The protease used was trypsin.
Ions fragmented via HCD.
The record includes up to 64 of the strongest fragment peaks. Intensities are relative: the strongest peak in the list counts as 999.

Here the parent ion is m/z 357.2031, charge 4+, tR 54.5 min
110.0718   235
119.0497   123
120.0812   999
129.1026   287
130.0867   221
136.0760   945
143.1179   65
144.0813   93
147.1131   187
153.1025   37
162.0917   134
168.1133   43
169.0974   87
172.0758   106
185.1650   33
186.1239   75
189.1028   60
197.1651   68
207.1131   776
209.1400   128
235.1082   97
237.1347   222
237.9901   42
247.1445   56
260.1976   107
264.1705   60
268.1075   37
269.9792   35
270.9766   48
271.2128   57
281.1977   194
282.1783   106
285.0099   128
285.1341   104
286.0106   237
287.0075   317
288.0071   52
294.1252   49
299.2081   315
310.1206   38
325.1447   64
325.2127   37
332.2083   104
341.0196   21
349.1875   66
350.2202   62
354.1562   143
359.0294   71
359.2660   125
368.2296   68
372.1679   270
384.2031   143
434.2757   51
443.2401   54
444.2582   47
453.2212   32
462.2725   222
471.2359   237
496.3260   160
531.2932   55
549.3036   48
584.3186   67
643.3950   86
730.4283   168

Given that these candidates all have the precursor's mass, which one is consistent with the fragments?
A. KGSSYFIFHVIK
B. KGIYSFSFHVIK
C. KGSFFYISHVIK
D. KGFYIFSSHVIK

B
A count of matched b and y ions gives 6 for A, 10 for B, 5 for C and 5 for D.

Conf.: secure
Identified fragments:
147.1131  y1
260.1976  y2
359.2660  y3
496.3260  y4
643.3950  y5
730.4283  y6
186.1239  b2
299.2081  b3
462.2725  b4
549.3036  b5
129.1026  y1-H2O
130.0867  y1-NH3
168.1133  b2-H2O
169.0974  b2-NH3
281.1977  b3-H2O
282.1783  b3-NH3
444.2582  b4-H2O
531.2932  b5-H2O
271.2128  a3
434.2757  a4
207.1131  internal-SF-CO
209.1400  internal-HV-CO
235.1082  internal-SF
237.1347  internal-HV
285.1341  internal-FH
350.2202  internal-HVI
354.1562  internal-SFH-H2O
372.1679  internal-SFH
384.2031  internal-FHV
471.2359  internal-SFHV
110.0718  Imm-H
120.0812  Imm-F
136.0760  Imm-Y